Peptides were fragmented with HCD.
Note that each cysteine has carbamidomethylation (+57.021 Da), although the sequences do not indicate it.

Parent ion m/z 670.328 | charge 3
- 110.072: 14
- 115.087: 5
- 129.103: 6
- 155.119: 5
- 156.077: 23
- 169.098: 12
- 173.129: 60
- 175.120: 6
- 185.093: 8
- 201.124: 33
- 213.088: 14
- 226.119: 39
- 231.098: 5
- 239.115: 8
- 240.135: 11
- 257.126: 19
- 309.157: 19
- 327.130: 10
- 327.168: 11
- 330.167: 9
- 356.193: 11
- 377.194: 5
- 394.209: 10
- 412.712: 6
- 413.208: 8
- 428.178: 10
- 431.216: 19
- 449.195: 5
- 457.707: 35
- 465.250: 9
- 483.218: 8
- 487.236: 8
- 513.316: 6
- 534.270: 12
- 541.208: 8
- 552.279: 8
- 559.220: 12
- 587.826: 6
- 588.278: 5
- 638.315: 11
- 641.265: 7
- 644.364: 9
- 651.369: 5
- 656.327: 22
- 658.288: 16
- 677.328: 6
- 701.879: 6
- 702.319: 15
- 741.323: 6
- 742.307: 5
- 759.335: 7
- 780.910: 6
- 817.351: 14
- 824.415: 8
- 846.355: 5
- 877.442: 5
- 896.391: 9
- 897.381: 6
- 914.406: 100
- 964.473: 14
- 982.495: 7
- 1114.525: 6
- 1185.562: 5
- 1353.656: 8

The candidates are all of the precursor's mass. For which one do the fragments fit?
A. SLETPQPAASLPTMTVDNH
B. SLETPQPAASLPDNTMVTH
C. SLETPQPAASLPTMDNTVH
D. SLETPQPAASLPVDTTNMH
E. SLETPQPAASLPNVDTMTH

(B)
Per candidate, the matched b and y ions number 14 for A, 18 for B, 15 for C, 14 for D and 15 for E.

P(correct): 99%
Matched peaks: 156.077 [y(1)]; 257.126 [y(2)]; 356.193 [y(3)]; 487.236 [y(4)]; 588.278 [y(5)]; 817.351 [y(7)]; 914.406 [y(8)]; 457.707 [y(8)++]; 1114.525 [y(10)]; 1185.562 [y(11)]; 1353.656 [y(13)]; 677.328 [y(13)++]; 201.124 [b(2)]; 330.167 [b(3)]; 431.216 [b(4)]; 656.327 [b(6)]; 824.415 [b(8)]; 982.495 [b(10)]; 239.115 [y(2)-H2O]; 896.391 [y(8)-H2O]; 897.381 [y(8)-NH3]; 449.195 [y(8)-NH3++]; 413.208 [b(4)-H2O]; 638.315 [b(6)-H2O]; 877.442 [b(9)-H2O]; 964.473 [b(10)-H2O]; 173.129 [a(2)]; 169.098 [int. PA]; 185.093 [int. PD-CO]; 213.088 [int. PD]; 226.119 [int. PQ]; 231.098 [int. ET]; 240.135 [int. PAA]; 309.157 [int. TPQ-H2O]; 327.130 [int. PDN]; 327.168 [int. TPQ]; 394.209 [int. PQPA]; 428.178 [int. PDNT]; 465.250 [int. PQPAA]; 552.279 [int. PQPAAS]; 559.220 [int. PDNTM]; 658.288 [int. PDNTMV]; 110.072 [immonium H]